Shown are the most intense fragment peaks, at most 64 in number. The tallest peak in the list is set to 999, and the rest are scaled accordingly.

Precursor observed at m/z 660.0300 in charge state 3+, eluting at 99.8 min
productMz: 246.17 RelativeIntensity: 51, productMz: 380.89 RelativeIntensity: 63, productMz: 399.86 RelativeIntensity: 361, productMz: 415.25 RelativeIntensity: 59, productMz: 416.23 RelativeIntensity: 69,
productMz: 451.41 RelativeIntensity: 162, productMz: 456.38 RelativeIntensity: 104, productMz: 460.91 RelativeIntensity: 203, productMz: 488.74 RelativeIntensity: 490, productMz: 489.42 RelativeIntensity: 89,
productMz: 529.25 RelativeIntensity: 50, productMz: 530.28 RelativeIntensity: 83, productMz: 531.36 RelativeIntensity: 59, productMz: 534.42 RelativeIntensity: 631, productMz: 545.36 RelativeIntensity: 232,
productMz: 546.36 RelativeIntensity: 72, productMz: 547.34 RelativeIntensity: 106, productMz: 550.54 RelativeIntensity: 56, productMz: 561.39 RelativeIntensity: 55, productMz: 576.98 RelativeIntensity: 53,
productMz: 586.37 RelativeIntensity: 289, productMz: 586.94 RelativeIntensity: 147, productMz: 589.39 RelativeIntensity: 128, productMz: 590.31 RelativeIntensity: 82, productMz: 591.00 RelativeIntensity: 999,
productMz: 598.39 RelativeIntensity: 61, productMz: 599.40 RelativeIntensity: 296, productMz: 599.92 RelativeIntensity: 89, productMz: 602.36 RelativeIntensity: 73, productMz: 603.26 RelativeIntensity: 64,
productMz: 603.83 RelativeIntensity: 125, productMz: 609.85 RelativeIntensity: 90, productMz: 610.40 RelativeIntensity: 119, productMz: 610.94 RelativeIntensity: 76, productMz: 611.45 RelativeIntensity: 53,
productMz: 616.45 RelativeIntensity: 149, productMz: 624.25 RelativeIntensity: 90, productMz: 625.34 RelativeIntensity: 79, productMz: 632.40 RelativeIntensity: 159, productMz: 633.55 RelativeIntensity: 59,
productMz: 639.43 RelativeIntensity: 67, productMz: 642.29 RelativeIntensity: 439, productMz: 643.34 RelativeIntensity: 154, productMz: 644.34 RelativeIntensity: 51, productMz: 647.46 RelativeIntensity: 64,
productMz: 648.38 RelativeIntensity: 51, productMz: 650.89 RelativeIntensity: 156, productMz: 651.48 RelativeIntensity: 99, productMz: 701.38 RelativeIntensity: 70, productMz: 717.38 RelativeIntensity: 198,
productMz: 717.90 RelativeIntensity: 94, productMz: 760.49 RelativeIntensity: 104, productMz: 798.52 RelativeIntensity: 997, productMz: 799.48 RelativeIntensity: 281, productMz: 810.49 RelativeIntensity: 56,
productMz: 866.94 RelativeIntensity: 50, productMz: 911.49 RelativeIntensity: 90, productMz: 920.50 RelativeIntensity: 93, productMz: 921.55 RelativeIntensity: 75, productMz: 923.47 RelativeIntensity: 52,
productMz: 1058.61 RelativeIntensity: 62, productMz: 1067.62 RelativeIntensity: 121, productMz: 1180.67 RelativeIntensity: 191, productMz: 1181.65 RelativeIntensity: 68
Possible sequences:
- [TMTpro]-AGDVLC[Carbamidomethyl]FLPGVGEIAR: 99%
PTMs: a TMTpro tag on the N-terminus and carbamidomethylation on C6
Chemical formula: C82[13C]7H145N21[15N]2O25S
Monoisotopic mass: 1977.0678 Da
Mass error: +0.2 ppm
Intensity explained: 54%
Species: Streptomyces formicae
Measured neutral mass: 1977.068 Da
Matched peaks: 246.17 is y2 +AR, 545.36 is y5 +GEI, 701.38 is y7 +GV, 798.52 is y8 +P, 399.86 is y8(2+), 911.49 is y9 +L, 456.38 is y9(2+), 1058.61 is y10 +F, 609.85 is y11(2+) +C[Carbamidomethyl], 647.46 is b4, 760.49 is b5 +L, 920.50 is b6 +C[Carbamidomethyl], 460.91 is b6(2+), 1067.62 is b7 +F, 534.42 is b7(2+), 1180.67 is b8 +L, 591.00 is b8(2+), 639.43 is b9(2+) +P, 717.38 is b11(2+) +GV, 810.49 is b13(2+) +GE, 866.94 is b14(2+) +I, 415.25 is b2-18, 530.28 is b3-18 or y10(2+), 546.36 is y5 13C, 799.48 is y8 13C, 1181.65 is b8 13C

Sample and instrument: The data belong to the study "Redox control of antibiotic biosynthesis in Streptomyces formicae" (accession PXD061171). The sample is from Streptomyces formicae. Sample details: material: whole-cell biomass; medium: SFM agar; time: 5 days growth. Peptides were generated by digestion with trypsin. MS instrument: Orbitrap Eclipse | fragmentation: CID. Fragment tolerance: 0.5 m/z.